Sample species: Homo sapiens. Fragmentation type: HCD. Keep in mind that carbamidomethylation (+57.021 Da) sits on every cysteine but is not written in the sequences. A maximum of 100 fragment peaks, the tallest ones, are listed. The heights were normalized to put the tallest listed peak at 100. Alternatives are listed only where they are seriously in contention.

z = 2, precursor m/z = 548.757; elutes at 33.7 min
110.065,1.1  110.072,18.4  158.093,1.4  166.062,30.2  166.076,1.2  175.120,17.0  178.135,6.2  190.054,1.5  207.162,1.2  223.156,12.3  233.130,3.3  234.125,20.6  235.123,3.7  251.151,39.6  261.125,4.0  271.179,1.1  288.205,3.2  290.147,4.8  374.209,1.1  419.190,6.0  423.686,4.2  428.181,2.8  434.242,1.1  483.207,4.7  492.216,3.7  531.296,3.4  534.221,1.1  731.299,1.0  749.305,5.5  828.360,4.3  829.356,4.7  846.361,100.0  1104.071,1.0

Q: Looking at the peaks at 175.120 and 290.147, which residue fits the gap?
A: It works out to 115.027, which fits aspartate (D) (residue mass 115.027).

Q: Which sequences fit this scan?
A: IHPSQDEDR
P(correct): 99%

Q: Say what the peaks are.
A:
110.072,Imm-H
158.093,y1-NH3
175.120,y1
223.156,a2
251.151,b2
290.147,y2
419.190,y3
423.686,y7^2
428.181,int(PSQD)
483.207,y8-H2O^2
492.216,y8^2
534.221,y4
731.299,y6-H2O
749.305,y6
846.361,y7

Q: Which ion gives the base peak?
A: The ion y7 gives the peak at m/z 846.361; it corresponds to the last 7 residues (PSQDEDR), charge 1+.

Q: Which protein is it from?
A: Serine/threonine-protein phosphatase 6 regulatory subunit 2 (PPP6R2, O75170), residues 199 to 207.

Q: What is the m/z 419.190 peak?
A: The annotation at m/z 419.190 is y3, which stands for the last 3 residues (EDR), charge 1+.

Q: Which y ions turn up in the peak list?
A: y1, y2, y3, y4, y6, y7 and y8.